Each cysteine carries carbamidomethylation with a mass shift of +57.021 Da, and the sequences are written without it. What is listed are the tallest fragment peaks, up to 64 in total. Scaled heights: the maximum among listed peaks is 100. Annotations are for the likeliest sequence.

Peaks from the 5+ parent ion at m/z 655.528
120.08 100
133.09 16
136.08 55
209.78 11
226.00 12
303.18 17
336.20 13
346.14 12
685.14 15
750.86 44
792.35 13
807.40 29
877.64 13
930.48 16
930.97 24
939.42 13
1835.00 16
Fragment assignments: 303.18 = y2 | 750.86 = y12(2+) | 807.40 = y13(2+) | 930.48 = y15(2+) | 792.35 = b8 | 939.42 = b9 | 930.97 = b17(2+) | 120.08 = F immonium | 136.08 = Y immonium
Suggested sequence: NGSGKSNFFYAIQFVLSDEFSHLRPEQR, probability 90%
Modifications: none | Bonds covered: 7 of 27 | From protein: Structural maintenance of chromosomes protein 3 (SMC3, Q9UQE7) | Protein positions: 34-61 | Species: Homo sapiens

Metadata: The sample was sourced from Homo sapiens. Experimental condition: material: nuclear extract; genotype: doxycycline-inducible 3xFlag-VCX3A; extract: anti-Flag immunoprecipitate. Peptides were generated by digestion with trypsin. The fragmentation method was HCD, and the measurements were made on Q Exactive HF.